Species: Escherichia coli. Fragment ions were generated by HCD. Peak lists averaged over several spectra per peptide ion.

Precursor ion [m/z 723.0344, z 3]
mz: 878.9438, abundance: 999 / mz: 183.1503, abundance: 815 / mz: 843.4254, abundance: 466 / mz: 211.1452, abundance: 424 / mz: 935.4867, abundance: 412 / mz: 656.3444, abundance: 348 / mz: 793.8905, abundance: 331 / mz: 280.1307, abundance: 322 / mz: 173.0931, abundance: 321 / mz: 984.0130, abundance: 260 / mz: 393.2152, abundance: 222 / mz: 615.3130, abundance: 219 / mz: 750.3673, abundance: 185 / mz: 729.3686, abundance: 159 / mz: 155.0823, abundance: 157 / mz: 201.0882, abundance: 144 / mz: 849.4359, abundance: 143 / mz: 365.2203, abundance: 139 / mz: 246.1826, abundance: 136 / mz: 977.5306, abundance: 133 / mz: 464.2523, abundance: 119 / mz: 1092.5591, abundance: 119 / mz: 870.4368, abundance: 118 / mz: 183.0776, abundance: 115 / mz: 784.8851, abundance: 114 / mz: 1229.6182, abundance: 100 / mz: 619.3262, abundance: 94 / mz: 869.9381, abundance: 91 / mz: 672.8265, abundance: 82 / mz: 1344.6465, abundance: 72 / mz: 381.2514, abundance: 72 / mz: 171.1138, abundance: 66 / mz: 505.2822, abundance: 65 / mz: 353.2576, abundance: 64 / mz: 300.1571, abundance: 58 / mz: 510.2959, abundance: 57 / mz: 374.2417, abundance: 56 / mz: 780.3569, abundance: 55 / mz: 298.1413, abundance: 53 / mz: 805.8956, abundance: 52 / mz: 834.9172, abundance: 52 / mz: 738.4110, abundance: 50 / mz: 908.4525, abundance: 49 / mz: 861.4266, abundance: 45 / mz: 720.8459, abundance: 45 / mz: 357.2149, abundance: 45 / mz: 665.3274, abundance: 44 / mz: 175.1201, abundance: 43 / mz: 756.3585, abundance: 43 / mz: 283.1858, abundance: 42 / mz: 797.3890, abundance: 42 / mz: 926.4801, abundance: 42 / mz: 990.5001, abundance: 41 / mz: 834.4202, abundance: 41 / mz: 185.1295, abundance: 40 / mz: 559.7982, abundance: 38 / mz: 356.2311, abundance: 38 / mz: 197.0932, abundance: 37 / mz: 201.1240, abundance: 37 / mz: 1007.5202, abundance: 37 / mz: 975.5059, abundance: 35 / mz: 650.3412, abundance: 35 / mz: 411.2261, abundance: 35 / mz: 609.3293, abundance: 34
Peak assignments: {"878.94": "y15 2+", "183.15": "int(PL-CO)", "843.43": "y14 2+", "211.15": "int(PL)", "935.49": "y16 2+", "656.34": "y17 3+", "793.89": "y13 2+", "280.13": "b3-H2O", "173.09": "a2", "984.01": "y17 2+", "393.22": "b4-H2O", "615.31": "y10 2+", "750.37": "y6", "729.37": "y12 2+", "201.09": "b2", "849.44": "y7", "246.18": "y2", "977.53": "y8", "464.25": "b5-H2O", "1092.56": "y9", "870.44": "y15-NH3 2+", "183.08": "b2-H2O", "784.89": "y13-H2O 2+", "1229.62": "y10", "619.33": "y5", "869.94": "y15-H2O 2+", "672.83": "y11 2+", "1344.65": "y11", "381.25": "int(PLAV)", "171.11": "int(AV)", "505.28": "y4", "300.16": "int(AVE)", "510.30": "int(PLAVE)", "374.24": "y3", "298.14": "b3", "834.92": "y14-NH3 2+", "357.21": "y3-NH3", "926.48": "y16-H2O 2+", "834.42": "y14-H2O 2+", "185.13": "int(LA)", "356.23": "y3-H2O", "975.51": "y17-NH3 2+", "411.23": "b4"}
Peptide call: EAPLAVELDHDKVMNMQVK [99%]
Explained intensity: 87% | Order not shown by the fragments: E1-A2, V18-K19